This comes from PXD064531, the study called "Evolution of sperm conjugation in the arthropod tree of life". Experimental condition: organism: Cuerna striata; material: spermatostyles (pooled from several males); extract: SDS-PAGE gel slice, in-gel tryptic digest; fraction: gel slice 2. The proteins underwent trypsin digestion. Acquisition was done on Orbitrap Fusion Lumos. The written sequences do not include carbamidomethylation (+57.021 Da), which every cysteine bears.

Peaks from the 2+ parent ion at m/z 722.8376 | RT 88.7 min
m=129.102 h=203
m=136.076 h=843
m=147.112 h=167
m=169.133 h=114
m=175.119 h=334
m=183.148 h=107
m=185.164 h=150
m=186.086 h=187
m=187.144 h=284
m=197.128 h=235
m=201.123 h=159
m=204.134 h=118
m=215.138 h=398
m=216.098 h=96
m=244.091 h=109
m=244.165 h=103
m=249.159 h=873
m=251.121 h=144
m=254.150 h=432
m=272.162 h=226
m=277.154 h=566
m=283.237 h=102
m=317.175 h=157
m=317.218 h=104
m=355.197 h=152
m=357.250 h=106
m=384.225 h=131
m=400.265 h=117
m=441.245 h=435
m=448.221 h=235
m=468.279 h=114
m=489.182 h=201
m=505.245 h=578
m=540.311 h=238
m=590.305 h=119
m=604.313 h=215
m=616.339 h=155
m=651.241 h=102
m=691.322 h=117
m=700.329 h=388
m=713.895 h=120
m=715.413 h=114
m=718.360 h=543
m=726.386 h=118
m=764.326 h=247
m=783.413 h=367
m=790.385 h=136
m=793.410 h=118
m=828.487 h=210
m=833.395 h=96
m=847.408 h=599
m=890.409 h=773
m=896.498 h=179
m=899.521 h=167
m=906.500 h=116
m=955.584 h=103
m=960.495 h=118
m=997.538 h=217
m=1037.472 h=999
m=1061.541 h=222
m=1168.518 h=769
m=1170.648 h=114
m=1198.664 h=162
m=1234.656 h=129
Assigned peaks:
136.076: immonium Y
175.119: y1
249.159: a2
277.154: b2
590.305: y4
718.360: y5
833.395: y6
890.409: y7
1037.472: y8
1168.518: y9
Peptide: YLMFGDQWTQR
Probability: 0.99
PTMs: none; Molecular formula: C66H93N17O18S; Cleavages seen: 7 of 10; Precursor neutral mass: 1443.661 Da; Order not shown by the fragments: Y1-L2, W8-Q10
Probable second peptide in the scan: LTGLTLGWVGPM(ox)GK, 2+, precursor 723.39. Ions: y1 147.112, y2 204.134, b2 215.138, b3 272.162, y4 448.221, y5 505.245, y6 604.313, y7 790.385, y8 847.408, y9 960.495, y10 1061.541